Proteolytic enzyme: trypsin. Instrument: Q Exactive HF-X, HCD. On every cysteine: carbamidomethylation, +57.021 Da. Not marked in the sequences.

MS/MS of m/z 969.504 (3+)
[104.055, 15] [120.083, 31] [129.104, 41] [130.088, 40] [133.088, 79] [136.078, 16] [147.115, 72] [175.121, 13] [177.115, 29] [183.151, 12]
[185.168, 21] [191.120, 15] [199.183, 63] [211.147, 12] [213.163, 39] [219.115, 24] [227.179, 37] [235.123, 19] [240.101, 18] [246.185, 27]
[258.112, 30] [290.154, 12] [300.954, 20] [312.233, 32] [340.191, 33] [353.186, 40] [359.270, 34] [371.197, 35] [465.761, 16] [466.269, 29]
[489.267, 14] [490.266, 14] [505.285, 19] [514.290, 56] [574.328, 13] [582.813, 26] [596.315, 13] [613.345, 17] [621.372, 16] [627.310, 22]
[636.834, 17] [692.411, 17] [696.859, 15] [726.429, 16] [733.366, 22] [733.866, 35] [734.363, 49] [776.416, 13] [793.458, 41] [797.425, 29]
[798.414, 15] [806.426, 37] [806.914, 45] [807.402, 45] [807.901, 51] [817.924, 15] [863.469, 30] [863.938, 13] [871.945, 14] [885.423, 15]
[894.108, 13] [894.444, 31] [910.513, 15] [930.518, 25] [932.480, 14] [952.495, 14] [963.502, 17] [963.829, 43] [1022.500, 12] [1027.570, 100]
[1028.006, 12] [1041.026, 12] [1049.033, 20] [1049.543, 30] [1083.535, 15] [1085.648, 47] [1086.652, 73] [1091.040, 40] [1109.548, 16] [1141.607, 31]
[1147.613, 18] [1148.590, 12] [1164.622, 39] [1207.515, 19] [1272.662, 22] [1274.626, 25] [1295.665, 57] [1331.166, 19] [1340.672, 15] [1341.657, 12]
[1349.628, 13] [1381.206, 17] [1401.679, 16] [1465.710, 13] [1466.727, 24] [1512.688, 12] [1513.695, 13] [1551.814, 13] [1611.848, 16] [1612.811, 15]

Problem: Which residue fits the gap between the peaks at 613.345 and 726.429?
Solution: A residue mass of 113.084, that of leucine or isoleucine (L/I), matches the observed gap of 113.084.

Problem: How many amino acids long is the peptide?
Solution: 26 amino acid residues.

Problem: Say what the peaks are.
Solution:
104.06,Imm-M
120.08,Imm-F
129.10,y1-H2O
130.09,y1-NH3
147.12,y1
183.15,int(PL-CO)
185.17,int(LV-CO)
191.12,int(AF-CO)
199.18,a2
211.15,int(PL)
213.16,int(LV)
219.12,int(AF)
227.18,b2
235.12,int(PH)
246.19,y2
340.19,int(PLE)
359.27,y3
465.76,y8^2+
505.29,y9-H2O^2+
514.29,y9^2+
582.81,b11^2+
596.32,b6-NH3
613.35,b6
621.37,y5
636.83,y11^2+
692.41,y6
696.86,b13^2+
726.43,b7
793.46,y7
797.43,y14-H2O^2+
806.43,y14^2+
817.92,b15^2+
871.95,y15^2+
894.11,y24^3+
894.44,y24^3+ iso1
930.52,y8
963.50,parent-H2O^3+
963.83,parent-NH3^3+
1022.50,y18^2+
1027.57,y9
1091.04,y19^2+
1141.61,y10
1164.62,b11
1272.66,y11
1274.63,b23^2+
1295.67,b12
1331.17,b24^2+
1340.67,y24^2+
1611.85,y14

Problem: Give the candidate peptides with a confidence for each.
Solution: {"LLSANNIHSVDMPLEMNPHTAFDLVK": "99%"}